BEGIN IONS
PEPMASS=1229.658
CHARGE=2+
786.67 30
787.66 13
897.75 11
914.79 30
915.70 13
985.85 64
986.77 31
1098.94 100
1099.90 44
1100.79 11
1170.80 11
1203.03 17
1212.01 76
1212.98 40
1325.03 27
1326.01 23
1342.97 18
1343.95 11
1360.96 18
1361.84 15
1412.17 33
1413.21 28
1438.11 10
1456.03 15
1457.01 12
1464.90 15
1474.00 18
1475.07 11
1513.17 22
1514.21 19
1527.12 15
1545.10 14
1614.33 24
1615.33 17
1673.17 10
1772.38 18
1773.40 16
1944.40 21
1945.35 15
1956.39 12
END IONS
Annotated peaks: 786.67 [y8] | 914.79 [y9] | 985.85 [y10] | 1098.94 [y11] | 1212.01 [y12] | 1325.03 [y13] | 1412.17 [y14] | 1513.17 [y15] | 1614.33 [y16] | 1772.38 [y18] | 1944.40 [y20] | 1360.96 [b14] | 1474.00 [b15] | 1545.10 [b16] | 1673.17 [b17] | 1956.39 [b20] | 897.75 [y9-NH3] | 1342.97 [b14-H2O] | 1456.03 [b15-H2O] | 1527.12 [b16-H2O] | 787.66 [y8 13C] | 915.70 [y9 13C] | 986.77 [y10 13C] | 1099.90 [y11 13C] | 1212.98 [y12 13C] | 1326.01 [y13 13C] | 1343.95 [b14-H2O 13C] | 1361.84 [b14 13C] | 1413.21 [y14 13C] | 1475.07 [b15 13C] | 1514.21 [y15 13C] | 1615.33 [y16 13C] | 1773.40 [y18 13C] | 1945.35 [y20 13C]
Proposed sequence: TNDLAGDGTTTSLILAQGLIAEGVK (prob. 99%)
Elemental formula: C105H180N28O39
Explained intensity: 92%
Residues whose order the peaks leave open: T1-A5, G6-D7, G8-T9, G18-I20, A21-K25

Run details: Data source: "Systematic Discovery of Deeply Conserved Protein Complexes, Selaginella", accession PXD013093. In terms of species, the sample is from Selaginella moellendorffii. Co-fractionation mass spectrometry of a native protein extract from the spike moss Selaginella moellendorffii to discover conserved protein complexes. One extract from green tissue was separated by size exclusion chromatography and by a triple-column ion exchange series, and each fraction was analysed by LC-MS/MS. Conditions of this sample: run type: fraction series; material: green tissue; extract: native protein extract, size exclusion chromatography; fraction: SEC fraction 20. Digestion of the proteins employed trypsin. Instrument = Orbitrap Fusion Lumos. Fragment tolerance: 0.5 m/z.